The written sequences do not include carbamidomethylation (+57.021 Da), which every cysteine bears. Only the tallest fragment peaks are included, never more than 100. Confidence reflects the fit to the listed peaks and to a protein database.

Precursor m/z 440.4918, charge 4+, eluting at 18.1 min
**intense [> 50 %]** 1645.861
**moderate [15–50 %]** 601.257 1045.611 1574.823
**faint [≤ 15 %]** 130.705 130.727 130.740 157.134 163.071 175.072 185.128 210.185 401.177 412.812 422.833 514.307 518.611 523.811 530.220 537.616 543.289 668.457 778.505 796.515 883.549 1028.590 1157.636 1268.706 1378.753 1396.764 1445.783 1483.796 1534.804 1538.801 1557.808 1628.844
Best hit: IAEERDKRLAAKQSSG
Confidence: fairly high
Modified residues: none | Theoretical neutral mass: 1757.9384 Da | Share of listed intensity explained: 74% | Cleavages seen: 5 of 15 | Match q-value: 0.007 | Observed mass: 1757.938 Da
Assignments: [(163.071, "y2"), (1045.611, "y10"), (1445.783, "y13"), (1574.823, "y14"), (1645.861, "y15"), (185.128, "b2"), (1028.590, "y10-NH3"), (514.307, "y10-H2O 2+"), (1557.808, "y14-NH3"), (1628.844, "y15-NH3"), (157.134, "a2"), (175.072, "int SS"), (401.177, "int ERD"), (530.220, "int EERD")]

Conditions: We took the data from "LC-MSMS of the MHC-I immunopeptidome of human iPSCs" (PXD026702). Species of origin: Homo sapiens. The sample: strain: Fibro-iPSC; material: cells; treatment: untreated; extract: MHC class I immunoprecipitation (W6/32). The analysis was done without digesting the sample with a protease. These spectra were measured on Q Exactive HF.